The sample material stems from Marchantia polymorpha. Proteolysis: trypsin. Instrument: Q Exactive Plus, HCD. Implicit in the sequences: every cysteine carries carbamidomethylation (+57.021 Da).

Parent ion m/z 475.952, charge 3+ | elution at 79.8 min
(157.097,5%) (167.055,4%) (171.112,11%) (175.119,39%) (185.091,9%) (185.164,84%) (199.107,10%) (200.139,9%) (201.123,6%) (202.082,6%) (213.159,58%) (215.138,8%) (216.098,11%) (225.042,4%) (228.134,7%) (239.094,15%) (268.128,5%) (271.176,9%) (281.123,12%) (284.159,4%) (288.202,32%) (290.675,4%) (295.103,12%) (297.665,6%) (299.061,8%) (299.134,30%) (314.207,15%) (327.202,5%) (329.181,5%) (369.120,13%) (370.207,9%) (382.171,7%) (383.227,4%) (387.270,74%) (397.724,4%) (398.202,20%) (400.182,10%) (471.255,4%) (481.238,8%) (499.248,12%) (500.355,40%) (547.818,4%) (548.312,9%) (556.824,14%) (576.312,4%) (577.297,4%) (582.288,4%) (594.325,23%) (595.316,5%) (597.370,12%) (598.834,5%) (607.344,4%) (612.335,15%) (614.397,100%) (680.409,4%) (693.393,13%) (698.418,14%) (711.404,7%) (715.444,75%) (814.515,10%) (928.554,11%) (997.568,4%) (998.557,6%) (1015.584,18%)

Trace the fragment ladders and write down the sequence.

Precursor (3+) at m/z 475.952: neutral mass 1424.834 Da.

For the y series, read from the C-terminus and start from water plus a proton (19.018):
y1 175.119: +156.101 = R
y2 288.202: +113.083 = L/I
y3 387.270: +99.068 = V
y4 500.355: +113.085 = L/I
y5 614.397: +114.042 = N
y6 715.444: +101.047 = T
y7 814.515: +99.071 = V
y8 928.554: +114.039 = N
y9 1015.584: +87.030 = S
Going from the last y ion to the whole peptide (MH+): 410.26 = a gap, left open

b series from the N-terminal end, starting value H+ (1.007):
b2 213.159: +212.152 = a gap (could be L/I + V, in either order)
b3 314.207: +101.048 = T
b? 612.335: +298.128 = a gap, left open
b? 711.404: +99.069 = V

Joining the ladders at b 314.207 and y 1015.584: 97.06 = P

That gives (212.152 Da)TPSNVTNLVLR; these steps do not settle the rest. I and L are not distinguished.

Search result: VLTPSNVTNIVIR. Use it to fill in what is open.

Gap 212.152 -> VL (212.152)
The whole peptide comes to 1424.835 Da, against 1424.834 measured.

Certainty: 99%
Peak annotations: 614.397 [y5]; 185.164 [a2]; 715.444 [y6]; 387.270 [y3]; 213.159 [b2]; 500.355 [y4]; 175.119 [y1]; 288.202 [y2]; 299.134 [internal PSN]; 594.325 [b6-H2O]; 398.202 [internal PSNV]; 1015.584 [y9]; 314.207 [b3]; 612.335 [b6]; 556.824 [y10++]; 698.418 [y6-NH3]; 693.393 [b7-H2O]; 499.248 [internal PSNVT]; 597.370 [y5-NH3]; 281.123 [internal PSN-H2O]; 171.112 [internal TP-CO]; 928.554 [y8]; 216.098 [internal TN]; 199.107 [internal TP]; 814.515 [y7]; 400.182 [internal TPSN]; 271.176 [y2-NH3]; 200.139 [internal NI-CO]; 185.091 [internal PS]; 548.312 [y10-NH3++]; 215.138 [internal LT]; 228.134 [internal NI]; 711.404 [b7]; 201.123 [internal VT]; 202.082 [internal SN]; 998.557 [y9-NH3]; 329.181 [internal TNI]; 327.202 [internal NIV]; 157.097 [internal PS-CO]; 598.834 [y11-NH3++]; 997.568 [y9-H2O]; 547.818 [y10-H2O++]; 607.344 [y11++]